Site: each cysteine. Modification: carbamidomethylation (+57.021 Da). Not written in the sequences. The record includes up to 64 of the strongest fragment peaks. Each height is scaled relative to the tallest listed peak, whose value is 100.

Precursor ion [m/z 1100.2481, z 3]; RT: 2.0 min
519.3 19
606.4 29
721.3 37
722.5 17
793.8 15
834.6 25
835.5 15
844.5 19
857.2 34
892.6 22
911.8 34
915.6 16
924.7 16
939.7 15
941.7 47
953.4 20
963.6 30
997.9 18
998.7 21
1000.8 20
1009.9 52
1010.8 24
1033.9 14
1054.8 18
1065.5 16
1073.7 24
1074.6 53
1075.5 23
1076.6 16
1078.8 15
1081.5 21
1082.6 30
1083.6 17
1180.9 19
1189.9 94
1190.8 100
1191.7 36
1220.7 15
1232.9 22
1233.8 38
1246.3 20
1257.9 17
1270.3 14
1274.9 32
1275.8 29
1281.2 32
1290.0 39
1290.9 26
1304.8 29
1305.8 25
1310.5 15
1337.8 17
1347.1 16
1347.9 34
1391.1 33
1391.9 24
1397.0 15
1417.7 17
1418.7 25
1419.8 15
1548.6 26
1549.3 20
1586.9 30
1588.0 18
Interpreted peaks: 519.3 y5; 606.4 y6; 721.3 y7; 834.6 y8; 963.6 y9; 1190.8 y11; 1304.8 y12; 1417.7 y13; 857.2 y16++; 1180.9 y22++; 1281.2 y24++; 939.7 b9; 1418.7 b13; 1586.9 b15; 941.7 b18++; 1290.0 b24++; 1391.1 b26++; 1548.6 b29++; 1074.6 y10-NH3; 835.5 y8 13C; 1075.5 y10-NH3 13C; 1191.7 y11 13C; 1305.8 y12 13C; 1419.8 b13 13C; 1588.0 b15 13C
Possible sequences:
1) DVIGQLLAEGVHWPAPVVINVQEIDSPFAGK	near certain
PTMs: none
Theoretical neutral mass: 3297.7398 Da
Mass error: -5.2 ppm
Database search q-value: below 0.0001
Precursor neutral mass: 3297.722 Da

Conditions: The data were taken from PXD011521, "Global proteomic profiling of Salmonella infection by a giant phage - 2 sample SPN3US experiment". The proteins underwent trypsin digestion. Which instrument? LTQ Orbitrap Velos. Low-resolution MS/MS; allow 0.5 m/z on fragment masses.